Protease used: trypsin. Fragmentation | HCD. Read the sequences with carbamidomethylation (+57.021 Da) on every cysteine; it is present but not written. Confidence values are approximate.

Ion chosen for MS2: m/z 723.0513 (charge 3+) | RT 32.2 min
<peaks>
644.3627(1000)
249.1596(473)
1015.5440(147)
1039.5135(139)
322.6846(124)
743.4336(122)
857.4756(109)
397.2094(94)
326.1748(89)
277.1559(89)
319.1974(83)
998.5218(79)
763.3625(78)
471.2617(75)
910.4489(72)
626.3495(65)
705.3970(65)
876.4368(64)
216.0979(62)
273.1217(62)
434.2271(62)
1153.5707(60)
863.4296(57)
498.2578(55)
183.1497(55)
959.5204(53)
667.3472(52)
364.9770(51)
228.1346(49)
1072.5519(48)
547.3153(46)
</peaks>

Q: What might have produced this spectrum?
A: YINDKLYELGTNVPLDATK (very strong, 99%)

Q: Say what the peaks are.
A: 644.3627 [y_6], 249.1596 [a_2], 1015.5440 [y_10], 1039.5135 [b_8], 322.6846 [y_6++], 743.4336 [y_7], 857.4756 [y_8], 397.2094 [PLDA internal], 326.1748 [PLD internal], 277.1559 [b_2], 319.1974 [y_3], 998.5218 [y_10-NH3], 626.3495 [y_6-H2O], 216.0979 [TN internal], 273.1217 [GTN internal], 434.2271 [y_4], 498.2578 [PLDAT internal], 228.1346 [IN internal], 547.3153 [y_5]

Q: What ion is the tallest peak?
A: The ion observed at m/z 644.3627 is y_6. It represents the last 6 residues (PLDATK), charge 1+.

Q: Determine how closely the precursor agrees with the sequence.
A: By calculation the m/z is 723.0476, which means an error of +5.2 ppm.

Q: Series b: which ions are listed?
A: b2 and b8.

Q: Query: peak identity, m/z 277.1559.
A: The annotation at m/z 277.1559 is b_2, which stands for the first 2 residues (YI), charge 1+.